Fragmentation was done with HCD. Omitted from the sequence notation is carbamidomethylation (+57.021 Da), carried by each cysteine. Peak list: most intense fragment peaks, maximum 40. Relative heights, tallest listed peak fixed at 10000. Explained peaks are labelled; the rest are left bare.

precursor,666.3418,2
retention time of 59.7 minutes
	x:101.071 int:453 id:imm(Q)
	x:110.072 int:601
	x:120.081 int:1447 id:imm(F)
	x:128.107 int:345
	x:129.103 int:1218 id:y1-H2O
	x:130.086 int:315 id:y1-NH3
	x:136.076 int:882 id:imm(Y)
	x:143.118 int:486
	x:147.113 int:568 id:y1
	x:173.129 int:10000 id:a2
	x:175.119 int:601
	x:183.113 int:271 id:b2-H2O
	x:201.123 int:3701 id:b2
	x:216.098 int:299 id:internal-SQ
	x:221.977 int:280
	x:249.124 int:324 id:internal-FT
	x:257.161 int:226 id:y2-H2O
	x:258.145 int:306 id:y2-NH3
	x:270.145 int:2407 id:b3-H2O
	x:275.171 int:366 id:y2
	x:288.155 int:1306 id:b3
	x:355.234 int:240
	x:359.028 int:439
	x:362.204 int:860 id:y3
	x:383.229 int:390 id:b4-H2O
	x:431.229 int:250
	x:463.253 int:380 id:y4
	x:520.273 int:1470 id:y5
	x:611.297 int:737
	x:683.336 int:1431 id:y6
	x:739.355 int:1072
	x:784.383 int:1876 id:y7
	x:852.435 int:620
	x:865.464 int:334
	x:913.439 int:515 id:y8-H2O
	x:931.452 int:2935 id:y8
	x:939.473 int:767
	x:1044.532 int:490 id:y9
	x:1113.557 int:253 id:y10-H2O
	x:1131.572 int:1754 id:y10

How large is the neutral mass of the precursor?
The calculation (m/z − 1.00728) × 2 returns 1330.669 Da.

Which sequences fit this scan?
1. SISIFTYGTSQK (confidence 0.90)

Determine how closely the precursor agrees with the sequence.
The computed m/z is 666.3457; the error is therefore -5.9 ppm.

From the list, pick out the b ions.
b2 and b3.

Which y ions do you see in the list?
y1, y2, y3, y4, y5, y6, y7, y8, y9 and y10.